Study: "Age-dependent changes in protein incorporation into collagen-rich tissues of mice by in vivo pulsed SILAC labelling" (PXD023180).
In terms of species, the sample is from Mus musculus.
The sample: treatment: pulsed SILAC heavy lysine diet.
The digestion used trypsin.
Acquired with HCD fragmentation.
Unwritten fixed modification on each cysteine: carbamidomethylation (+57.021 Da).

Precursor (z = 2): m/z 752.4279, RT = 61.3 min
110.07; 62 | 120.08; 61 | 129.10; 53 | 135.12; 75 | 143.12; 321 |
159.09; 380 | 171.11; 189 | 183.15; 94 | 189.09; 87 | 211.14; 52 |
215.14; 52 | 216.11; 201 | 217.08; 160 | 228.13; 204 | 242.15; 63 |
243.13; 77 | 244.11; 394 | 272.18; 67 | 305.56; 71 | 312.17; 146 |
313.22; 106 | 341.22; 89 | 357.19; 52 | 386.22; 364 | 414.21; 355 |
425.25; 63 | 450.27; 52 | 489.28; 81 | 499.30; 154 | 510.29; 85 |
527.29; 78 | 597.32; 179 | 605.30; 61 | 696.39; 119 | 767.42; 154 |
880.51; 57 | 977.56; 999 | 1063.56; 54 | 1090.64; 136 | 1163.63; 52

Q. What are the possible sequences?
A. GIGWIPIGSLEVEK(+6.02)
Conf.: confident

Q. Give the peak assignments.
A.
  977.56 y9
  244.11 int. GW
  159.09 Imm-W
  386.22 a4
  414.21 b4
  143.12 a2
  228.13 b3
  216.11 int. GW-CO
  171.11 b2
  597.32 int. PIGSLE
  499.30 a5
  767.42 y7
  1090.64 y10
  183.15 int. IP-CO
  510.29 y4
  489.28 y9²⁺
  527.29 b5
  243.13 int. LE
  135.12 y1-H2O
  880.51 y8
  357.19 int. IGW
  211.14 int. IP
  215.14 int. LE-CO

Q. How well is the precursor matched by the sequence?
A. Error -1.8 ppm vs. calculated m/z 752.4293.

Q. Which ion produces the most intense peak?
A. m/z 977.56 corresponds to y9, i.e. the last 9 residues (PIGSLEVEK), charge 1+.